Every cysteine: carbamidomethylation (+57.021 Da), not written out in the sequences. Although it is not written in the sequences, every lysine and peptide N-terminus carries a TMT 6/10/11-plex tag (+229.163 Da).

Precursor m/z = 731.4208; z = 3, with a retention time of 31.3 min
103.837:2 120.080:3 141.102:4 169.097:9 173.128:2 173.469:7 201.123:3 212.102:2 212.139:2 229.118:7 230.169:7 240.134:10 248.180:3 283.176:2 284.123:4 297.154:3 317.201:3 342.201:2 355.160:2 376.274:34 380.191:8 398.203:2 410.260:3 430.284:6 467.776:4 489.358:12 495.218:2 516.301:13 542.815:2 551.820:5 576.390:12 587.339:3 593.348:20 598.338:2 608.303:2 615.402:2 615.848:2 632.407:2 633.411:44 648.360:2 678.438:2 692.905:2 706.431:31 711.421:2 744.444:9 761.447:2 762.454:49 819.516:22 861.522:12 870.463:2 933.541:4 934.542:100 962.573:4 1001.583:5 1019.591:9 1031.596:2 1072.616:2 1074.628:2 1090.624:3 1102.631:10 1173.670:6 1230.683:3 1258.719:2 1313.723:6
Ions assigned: {"b6": 934.542, "y5": 762.454, "y4": 633.411, "y1": 376.274, "b4": 706.431, "b5": 819.516, "b3": 593.348, "y2": 489.358, "y6": 861.522, "y3": 576.390, "b8": 1102.631, "internal-PAA": 240.134, "internal-PA": 169.097, "y5-H2O": 744.444, "y8": 1019.591, "internal-LD": 229.118, "tag ion": 230.169, "b9": 1173.670, "b2": 430.284, "b11-H2O": 1313.723, "y8-H2O": 1001.583, "internal-DPA": 284.123, "internal-PA-CO": 141.102, "y7": 962.573, "internal-PAAG": 297.154, "internal-TV": 201.123, "y9": 1090.624, "b10": 1230.683, "b1": 317.201, "internal-TV-CO": 173.128, "internal-ILD": 342.201, "internal-DPAA": 355.160, "y9-H2O": 1072.616, "a4": 678.438, "y4-H2O": 615.402, "internal-PAAGT": 398.203, "y11": 1258.719, "b7": 1031.596}
Rank 1: SLYILDPAAGTVEGSIK
ID confidence: 99%
Elemental formula: C94[13C]8H168N20[15N]2O30
Taxon: Chaetomium thermophilum
Precursor neutral mass: 2191.241 Da

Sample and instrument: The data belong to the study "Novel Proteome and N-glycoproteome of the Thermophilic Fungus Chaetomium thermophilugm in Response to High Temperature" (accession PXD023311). The analysed material came from Thermochaetoides thermophila. Experimental condition: strain: CGMCC 3.17990; material: mycelium; medium: CCM medium; time: 3 days growth; temperature: 30, 50 and 55 °C mixed in one TMT set; fraction: 7. The protein sample was treated with trypsin for digestion. Instrument = Q Exactive Plus; fragmentation = HCD.